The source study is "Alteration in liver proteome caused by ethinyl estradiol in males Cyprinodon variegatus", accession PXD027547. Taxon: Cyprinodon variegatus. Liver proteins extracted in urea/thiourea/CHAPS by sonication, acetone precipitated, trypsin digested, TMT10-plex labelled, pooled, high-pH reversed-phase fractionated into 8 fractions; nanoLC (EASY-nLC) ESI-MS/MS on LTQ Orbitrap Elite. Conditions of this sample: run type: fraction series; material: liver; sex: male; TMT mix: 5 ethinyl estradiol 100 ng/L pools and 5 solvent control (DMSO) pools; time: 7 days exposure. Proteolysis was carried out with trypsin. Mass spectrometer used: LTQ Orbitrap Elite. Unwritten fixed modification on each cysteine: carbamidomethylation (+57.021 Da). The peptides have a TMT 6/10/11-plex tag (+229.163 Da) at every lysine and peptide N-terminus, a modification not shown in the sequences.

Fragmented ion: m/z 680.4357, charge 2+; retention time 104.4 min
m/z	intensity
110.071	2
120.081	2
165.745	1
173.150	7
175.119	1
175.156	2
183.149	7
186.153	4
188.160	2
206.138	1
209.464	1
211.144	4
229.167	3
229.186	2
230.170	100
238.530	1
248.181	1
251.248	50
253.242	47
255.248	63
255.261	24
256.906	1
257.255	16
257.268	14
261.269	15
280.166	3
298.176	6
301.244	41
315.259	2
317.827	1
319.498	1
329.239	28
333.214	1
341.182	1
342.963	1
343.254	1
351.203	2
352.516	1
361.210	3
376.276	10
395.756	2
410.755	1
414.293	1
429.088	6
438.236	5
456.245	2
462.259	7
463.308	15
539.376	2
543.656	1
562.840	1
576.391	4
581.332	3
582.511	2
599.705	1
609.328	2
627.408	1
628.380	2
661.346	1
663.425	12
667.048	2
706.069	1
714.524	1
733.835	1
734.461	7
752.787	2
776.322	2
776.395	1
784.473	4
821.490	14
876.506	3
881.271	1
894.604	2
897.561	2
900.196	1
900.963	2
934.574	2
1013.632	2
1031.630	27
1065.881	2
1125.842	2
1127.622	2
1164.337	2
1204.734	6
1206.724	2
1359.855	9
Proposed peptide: VPLSASISK
Match confidence: 99%
Modifications: only the fixed ones | Calculated mass: 1358.8539 Da | Cleavages seen: 8 of 8 | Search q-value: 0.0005 | Protein: Kininogen-1-like (A0A3Q2GHY2) | Location: 163-171 | Observed mass: 1358.857 Da | Order not shown by the fragments: none
Fragment annotation: cleaved tag 230.170, int PLS-18 280.166, int PLS 298.176, a1 301.244, b1 329.239, y1 376.276, int PLSAS 456.245, y2 463.308, b3 539.376, y3 576.391, y4 663.425, y5 734.461, b6 784.473, y6 821.490, b7 897.561, y7 934.574, y8 1031.630, precursor 1359.855